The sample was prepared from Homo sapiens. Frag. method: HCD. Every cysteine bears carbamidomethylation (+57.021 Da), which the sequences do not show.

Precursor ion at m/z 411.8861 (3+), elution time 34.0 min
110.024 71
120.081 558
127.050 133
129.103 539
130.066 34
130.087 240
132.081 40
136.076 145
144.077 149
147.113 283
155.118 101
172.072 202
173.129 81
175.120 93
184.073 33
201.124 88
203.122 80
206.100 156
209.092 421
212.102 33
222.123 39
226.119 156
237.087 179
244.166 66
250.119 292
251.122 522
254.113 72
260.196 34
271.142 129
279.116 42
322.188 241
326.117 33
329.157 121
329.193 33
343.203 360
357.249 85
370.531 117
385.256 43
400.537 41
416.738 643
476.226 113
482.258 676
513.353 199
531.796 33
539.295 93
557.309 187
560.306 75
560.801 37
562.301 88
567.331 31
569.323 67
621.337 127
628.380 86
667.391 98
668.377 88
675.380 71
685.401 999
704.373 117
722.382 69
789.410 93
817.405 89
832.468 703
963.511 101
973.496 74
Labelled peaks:
ion	m/z
y1	147.113
y2	260.196
y3	357.249
y4	513.353
y5	628.380
y6	685.401
y6++	343.203
y7	832.468
y7++	416.738
y8	963.511
y8++	482.258
y9++	531.796
y10++	560.306
b2	172.072
b3	271.142
y1-H2O	129.103
y1-NH3	130.087
y6-H2O	667.391
y6-NH3	668.377
b3-NH3	254.113
a2	144.077
internal-MF-CO	251.122
internal-MF	279.116
internal-GDR	329.157
internal-FGDR	476.226
imm(F)	120.081
Leading candidate: NGVMFGDRPLK - 99%
Molecular formula: C54H88N16O15S
Bonds covered: 10 of 10
Protein: Splicing regulatory glutamine/lysine-rich protein 1 (SREK1, Q8WXA9)
Location: 126-136
Order not shown by the fragments: none